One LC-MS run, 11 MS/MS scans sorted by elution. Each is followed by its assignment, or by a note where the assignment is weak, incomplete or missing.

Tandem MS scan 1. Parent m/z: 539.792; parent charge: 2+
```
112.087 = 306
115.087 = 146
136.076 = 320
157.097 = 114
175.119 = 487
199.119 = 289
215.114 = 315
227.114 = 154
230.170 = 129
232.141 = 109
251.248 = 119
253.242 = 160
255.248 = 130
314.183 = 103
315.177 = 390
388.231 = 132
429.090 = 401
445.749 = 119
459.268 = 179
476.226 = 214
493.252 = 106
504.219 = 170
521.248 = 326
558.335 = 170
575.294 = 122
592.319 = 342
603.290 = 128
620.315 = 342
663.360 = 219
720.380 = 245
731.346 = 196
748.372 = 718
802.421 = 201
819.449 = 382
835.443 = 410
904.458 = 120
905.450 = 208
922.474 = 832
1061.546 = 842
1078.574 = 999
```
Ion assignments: y1 +R 175.119, y2 +G 232.141, y4 +GV 388.231, y5 +A 459.268, y6 +V 558.335, y9 +GGY 835.443, y10 +S 922.474, b5 521.248, b6 +V 620.315, b8 +AG 748.372, b10 +VG 904.458, y2-NH3 215.114, y3-NH3 314.183, y10-NH3 905.450, b2-NH3 227.114, b5-NH3 504.219, b6-NH3 603.290, b8-NH3 731.346, a5 493.252, a6 592.319, a8 720.380, parent 1078.574, int. GV 157.097, immonium R-NH3 112.087, immonium Y 136.076
Best candidate: RSGGYVAGVGR - 99%
Backbone bonds with an ion: 8 of 10; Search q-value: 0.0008

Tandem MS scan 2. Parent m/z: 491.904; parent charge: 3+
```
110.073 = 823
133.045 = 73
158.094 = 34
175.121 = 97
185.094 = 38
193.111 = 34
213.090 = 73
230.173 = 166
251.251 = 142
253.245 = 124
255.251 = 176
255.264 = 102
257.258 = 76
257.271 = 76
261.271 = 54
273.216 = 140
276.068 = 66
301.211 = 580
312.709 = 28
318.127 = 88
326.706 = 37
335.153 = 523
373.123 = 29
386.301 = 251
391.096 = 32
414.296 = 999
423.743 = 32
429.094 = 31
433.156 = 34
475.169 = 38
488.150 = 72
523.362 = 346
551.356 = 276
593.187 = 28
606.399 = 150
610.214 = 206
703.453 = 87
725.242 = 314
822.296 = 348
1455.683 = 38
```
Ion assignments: y1 +R 175.121, y2 +C[Carbamidomethyl] 335.153, y4 +C[Carbamidomethyl]D 610.214, y5 +D 725.242, y6 +P 822.296, b1 +[TMT6plex]-A 301.211, b2 +L 414.296, b3 +H 551.356, b4 2+ +T 326.706, y1-NH3 158.094, y2-NH3 318.127, y3-NH3 433.156, y4-NH3 593.187, b6-H2O 2+ 423.743, a1 273.216, a2 386.301, a3 523.362, int. PD-CO 185.094, int. PD 213.090, int. DC[Carbamidomethyl] 276.068, int. PDC[Carbamidomethyl] 373.123, int. DC[Carbamidomethyl]D 391.096, int. PDC[Carbamidomethyl]D 488.150, immonium H 110.073, immonium C(cam) 133.045, whole tag 230.173
Best candidate: [TMT6plex]-ALHTPDC[Carbamidomethyl]DC[Carbamidomethyl]R - 90%
Backbone bonds with an ion: 8 of 9; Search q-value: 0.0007

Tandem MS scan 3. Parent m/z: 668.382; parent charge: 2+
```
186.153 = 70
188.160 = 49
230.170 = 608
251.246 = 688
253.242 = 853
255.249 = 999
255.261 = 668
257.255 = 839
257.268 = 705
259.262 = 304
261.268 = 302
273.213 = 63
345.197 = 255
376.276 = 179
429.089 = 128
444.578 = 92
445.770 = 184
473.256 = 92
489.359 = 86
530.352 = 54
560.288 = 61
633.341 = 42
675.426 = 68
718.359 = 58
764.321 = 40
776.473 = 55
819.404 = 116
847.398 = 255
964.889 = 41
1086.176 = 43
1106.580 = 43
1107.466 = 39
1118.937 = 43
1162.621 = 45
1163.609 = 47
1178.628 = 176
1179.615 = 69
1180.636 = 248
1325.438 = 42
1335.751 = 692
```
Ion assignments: y1 +K[TMT6plex] 376.276, y2 +I 489.359, y4 +GE 675.426, y5 +T 776.473, b1 +[TMT6plex]-D 345.197, b2 +Q 473.256, b3 +S 560.288, b5 +TG 718.359, b6 +E 847.398, a6 819.404, parent 1335.751, whole tag 230.170
Best candidate: [TMT6plex]-DQSTGEIK[TMT6plex] - 90%
Backbone bonds with an ion: 7 of 7; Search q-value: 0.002

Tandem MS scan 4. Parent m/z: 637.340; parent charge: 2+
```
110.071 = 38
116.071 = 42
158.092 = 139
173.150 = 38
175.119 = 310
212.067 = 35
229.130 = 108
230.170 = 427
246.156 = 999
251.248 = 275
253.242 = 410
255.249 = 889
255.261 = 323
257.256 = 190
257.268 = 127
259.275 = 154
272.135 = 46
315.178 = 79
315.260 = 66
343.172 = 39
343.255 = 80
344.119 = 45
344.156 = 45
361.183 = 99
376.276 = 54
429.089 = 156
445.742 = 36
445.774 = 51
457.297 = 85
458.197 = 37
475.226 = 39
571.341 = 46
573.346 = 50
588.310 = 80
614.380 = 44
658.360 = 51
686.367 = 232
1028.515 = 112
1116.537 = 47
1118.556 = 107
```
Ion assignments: y1 +R 175.119, y2 +A 246.156, y3 +N[Deamidated] 361.183, y4 +N 475.226, y5 +L 588.310, b1 +[TMT6plex]-L 343.255, b2 +N 457.297, b3 +N 571.341, b4 +D 686.367, b7 +LNN[Deamidated] 1028.515, y1-NH3 158.092, y2-NH3 229.130, y3-H2O 343.172, y3-NH3 344.156, y4-NH3 458.197, a1 315.260, int. NND 344.119, whole tag 230.170
Best candidate: [TMT6plex]-LNNDLNN[Deamidated]AR - 99%
Backbone bonds with an ion: 8 of 8

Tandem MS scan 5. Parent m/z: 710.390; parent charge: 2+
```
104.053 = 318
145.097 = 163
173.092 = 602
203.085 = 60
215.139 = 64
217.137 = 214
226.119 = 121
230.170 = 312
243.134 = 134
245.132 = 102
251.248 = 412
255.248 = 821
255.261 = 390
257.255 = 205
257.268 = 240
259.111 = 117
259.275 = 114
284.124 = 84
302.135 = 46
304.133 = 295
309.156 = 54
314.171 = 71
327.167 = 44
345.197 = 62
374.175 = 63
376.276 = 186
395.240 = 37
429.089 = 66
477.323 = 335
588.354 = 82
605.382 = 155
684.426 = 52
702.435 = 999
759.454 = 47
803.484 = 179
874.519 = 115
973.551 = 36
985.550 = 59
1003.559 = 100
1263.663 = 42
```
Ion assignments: y1 +K[TMT6plex] 376.276, y2 +T 477.323, y3 +Q 605.382, y4 +P 702.435, y5 +T 803.484, y6 +A 874.519, y7 +E 1003.559, b2 +TA 173.092, b3 +M 304.133, y3-NH3 588.354, y4-H2O 684.426, y7-H2O 985.550, a2 145.097, int. AM 203.085, int. LE-CO 215.139, int. ML-CO 217.137, int. PQ 226.119, int. LE 243.134, int. ML 245.132, int. EAT-H2O 284.124, int. EAT 302.135, int. TPQ-H2O 309.156, int. LEA 314.171, int. TPQ 327.167, int. MLE 374.175, immonium M 104.053, whole tag 230.170
Best candidate: TAMLEATPQTK[TMT6plex] - 99%
Backbone bonds with an ion: 9 of 10; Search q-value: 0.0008

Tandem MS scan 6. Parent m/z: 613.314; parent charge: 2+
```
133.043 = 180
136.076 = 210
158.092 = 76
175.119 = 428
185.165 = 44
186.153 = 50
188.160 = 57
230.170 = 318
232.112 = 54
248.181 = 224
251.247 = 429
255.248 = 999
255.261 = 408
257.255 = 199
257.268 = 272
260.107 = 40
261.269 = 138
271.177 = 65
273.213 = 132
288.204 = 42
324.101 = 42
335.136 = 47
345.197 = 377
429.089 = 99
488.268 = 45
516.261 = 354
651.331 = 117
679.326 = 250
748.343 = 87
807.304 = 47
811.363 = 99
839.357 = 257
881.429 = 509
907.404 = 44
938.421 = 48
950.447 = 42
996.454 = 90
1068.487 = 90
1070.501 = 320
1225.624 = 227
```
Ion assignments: y1 +R 175.119, y2 +L 288.204, y7 881.429, b1 +[TMT6plex]-N[Deamidated] 345.197, b3 +GN 516.261, b4 +Y 679.326, b5 +C[Carbamidomethyl] 839.357, b6 +V 938.421, y1-NH3 158.092, y2-NH3 271.177, a3 488.268, a4 651.331, a5 811.363, parent 1225.624, int. GNY 335.136, immonium C(cam) 133.043, immonium Y 136.076, whole tag 230.170
Best candidate: [TMT6plex]-N[Deamidated]GNYC[Carbamidomethyl]VLR - 99%
Backbone bonds with an ion: 6 of 7; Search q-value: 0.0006

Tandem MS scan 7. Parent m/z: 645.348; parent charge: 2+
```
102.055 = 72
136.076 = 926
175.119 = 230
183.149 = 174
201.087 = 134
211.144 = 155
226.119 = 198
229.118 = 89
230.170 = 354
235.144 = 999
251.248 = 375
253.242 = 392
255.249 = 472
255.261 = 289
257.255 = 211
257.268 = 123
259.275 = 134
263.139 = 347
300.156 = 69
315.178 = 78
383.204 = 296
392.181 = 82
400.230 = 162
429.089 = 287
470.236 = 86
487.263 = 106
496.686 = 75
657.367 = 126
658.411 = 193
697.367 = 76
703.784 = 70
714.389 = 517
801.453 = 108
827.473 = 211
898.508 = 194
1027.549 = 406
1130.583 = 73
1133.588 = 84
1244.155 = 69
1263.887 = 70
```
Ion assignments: y1 +R 175.119, y3 +PQ 400.230, y4 +S 487.263, y6 +GL 657.367, y7 +G 714.389, y8 +I 827.473, y9 +A 898.508, y10 +E 1027.549, b2 +YV 263.139, b3 +E 392.181, y3-NH3 383.204, y4-NH3 470.236, y7-NH3 697.367, a2 235.144, int. EA 201.087, int. PQ 226.119, int. VE 229.118, int. VEA 300.156, immonium E 102.055, immonium Y 136.076
Best candidate: YVEAIGGLSPQR - 99%
Backbone bonds with an ion: 8 of 11; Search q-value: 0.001

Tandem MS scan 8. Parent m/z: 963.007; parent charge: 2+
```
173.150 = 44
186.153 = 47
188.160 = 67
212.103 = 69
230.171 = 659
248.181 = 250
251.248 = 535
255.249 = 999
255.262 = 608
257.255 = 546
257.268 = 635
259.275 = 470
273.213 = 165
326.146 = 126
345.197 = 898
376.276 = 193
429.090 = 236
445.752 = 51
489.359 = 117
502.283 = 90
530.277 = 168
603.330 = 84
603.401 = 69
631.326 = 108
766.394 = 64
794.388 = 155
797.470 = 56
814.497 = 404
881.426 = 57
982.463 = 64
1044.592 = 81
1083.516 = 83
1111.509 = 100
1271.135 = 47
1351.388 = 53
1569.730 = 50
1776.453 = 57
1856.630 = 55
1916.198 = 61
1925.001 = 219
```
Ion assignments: y1 +K[TMT6plex] 376.276, y2 +L 489.359, y3 +N 603.401, y5 +PN 814.497, y7 +TE 1044.592, b1 +[TMT6plex]-N[Deamidated] 345.197, b3 +GQ 530.277, b4 +T 631.326, b5 +Y 794.388, b6 +S 881.426, b7 +T 982.463, b8 +E 1111.509, y5-NH3 797.470, a3 502.283, a4 603.330, a5 766.394, a8 1083.516, parent 1925.001, int. PNN 326.146, whole tag 230.171
Best candidate: [TMT6plex]-N[Deamidated]GQTYSTEPNNLK[TMT6plex] - 99%
Backbone bonds with an ion: 10 of 12; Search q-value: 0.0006

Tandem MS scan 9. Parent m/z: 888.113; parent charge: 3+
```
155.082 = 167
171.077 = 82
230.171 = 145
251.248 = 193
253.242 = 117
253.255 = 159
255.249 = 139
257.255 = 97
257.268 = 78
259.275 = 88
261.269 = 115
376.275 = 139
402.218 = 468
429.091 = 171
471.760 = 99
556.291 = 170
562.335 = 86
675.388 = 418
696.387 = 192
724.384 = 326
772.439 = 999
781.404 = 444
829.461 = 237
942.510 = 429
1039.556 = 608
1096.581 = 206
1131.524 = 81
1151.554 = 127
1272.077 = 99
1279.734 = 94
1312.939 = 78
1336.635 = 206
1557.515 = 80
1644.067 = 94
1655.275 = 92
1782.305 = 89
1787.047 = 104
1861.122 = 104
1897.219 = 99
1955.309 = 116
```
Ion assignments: y1 +K[TMT6plex] 376.275, y3 +GE 562.335, y4 +P[Oxidation] 675.388, y5 +P 772.439, y6 +G 829.461, y7 +P[Oxidation] 942.510, y7 2+ 471.760, y8 +P 1039.556, y9 +G 1096.581, b2 +[TMT6plex]-GD 402.218, b4 +PG 556.291, b6 +PA 724.384, b7 +G 781.404, b11 1151.554, b13 +QG 1336.635, a6 696.387, int. PG 155.082, int. P[Oxidation]G 171.077, whole tag 230.171
Best candidate: [TMT6plex]-GDPGPAGPSGEQGMVGPP[Oxidation]GPP[Oxidation]GEK[TMT6plex] - 75%

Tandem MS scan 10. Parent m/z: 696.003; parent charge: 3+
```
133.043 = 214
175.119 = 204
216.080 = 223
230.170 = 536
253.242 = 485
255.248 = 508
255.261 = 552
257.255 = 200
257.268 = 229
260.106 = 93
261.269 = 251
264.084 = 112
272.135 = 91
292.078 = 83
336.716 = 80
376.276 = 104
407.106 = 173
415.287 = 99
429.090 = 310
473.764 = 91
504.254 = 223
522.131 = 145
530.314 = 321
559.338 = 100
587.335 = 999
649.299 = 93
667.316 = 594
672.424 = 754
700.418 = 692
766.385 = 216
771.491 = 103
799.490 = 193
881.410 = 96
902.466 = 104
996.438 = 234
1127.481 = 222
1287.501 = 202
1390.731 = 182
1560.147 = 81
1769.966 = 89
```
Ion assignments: y1 +R 175.119, y5 504.254, y6 +Y 667.316, y7 +V 766.385, y8 +D 881.410, y9 +D 996.438, y10 +M 1127.481, y11 +C[Carbamidomethyl] 1287.501, b2 +K[TMT6plex]G 415.287, b3 +D 530.314, b4 +G 587.335, b5 +I 700.418, b6 +V 799.490, y2-NH3 272.135, a4 559.338, a5 672.424, a6 771.491, int. VC[Carbamidomethyl] 260.106, int. C[Carbamidomethyl]M-CO 264.084, int. C[Carbamidomethyl]M 292.078, int. C[Carbamidomethyl]MD 407.106, int. C[Carbamidomethyl]MDD 522.131, immonium C(cam) 133.043, whole tag 230.170
Best candidate: K[TMT6plex]GDGIVC[Carbamidomethyl]MDDVYGGTNR - 95%
Backbone bonds with an ion: 12 of 16; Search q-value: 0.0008

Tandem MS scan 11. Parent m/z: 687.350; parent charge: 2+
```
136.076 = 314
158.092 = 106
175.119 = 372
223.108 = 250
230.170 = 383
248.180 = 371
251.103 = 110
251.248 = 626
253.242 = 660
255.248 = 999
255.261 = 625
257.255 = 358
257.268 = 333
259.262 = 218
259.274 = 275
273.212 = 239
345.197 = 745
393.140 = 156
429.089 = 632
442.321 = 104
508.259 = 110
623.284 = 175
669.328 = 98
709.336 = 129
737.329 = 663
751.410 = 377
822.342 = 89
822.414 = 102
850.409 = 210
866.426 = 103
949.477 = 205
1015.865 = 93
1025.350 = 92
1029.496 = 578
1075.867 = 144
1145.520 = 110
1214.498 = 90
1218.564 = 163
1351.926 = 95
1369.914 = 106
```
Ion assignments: y1 +R 175.119, y6 751.410, y7 +D 866.426, y8 +Y 1029.496, b1 +[TMT6plex]-N[Deamidated] 345.197, b2 +Y 508.259, b3 +D 623.284, b4 +N 737.329, b5 +L 850.409, b6 +V 949.477, y1-NH3 158.092, a4 709.336, a5 822.414, int. YDN 393.140, immonium Y 136.076, whole tag 230.170
Best candidate: [TMT6plex]-N[Deamidated]YDNLVSYR - 99%
Backbone bonds with an ion: 7 of 8; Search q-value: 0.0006

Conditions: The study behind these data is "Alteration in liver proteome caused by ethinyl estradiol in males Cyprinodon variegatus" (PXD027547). Biological source: Cyprinodon variegatus. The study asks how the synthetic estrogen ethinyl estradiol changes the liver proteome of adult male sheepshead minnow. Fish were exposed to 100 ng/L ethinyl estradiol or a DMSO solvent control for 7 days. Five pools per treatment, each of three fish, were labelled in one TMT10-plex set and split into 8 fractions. The sample: run type: fraction series; material: liver; sex: male; TMT mix: 5 ethinyl estradiol 100 ng/L pools and 5 solvent control (DMSO) pools; time: 7 days exposure. enzyme=trypsin. The mass spectrometer used for acquisition was LTQ Orbitrap Elite.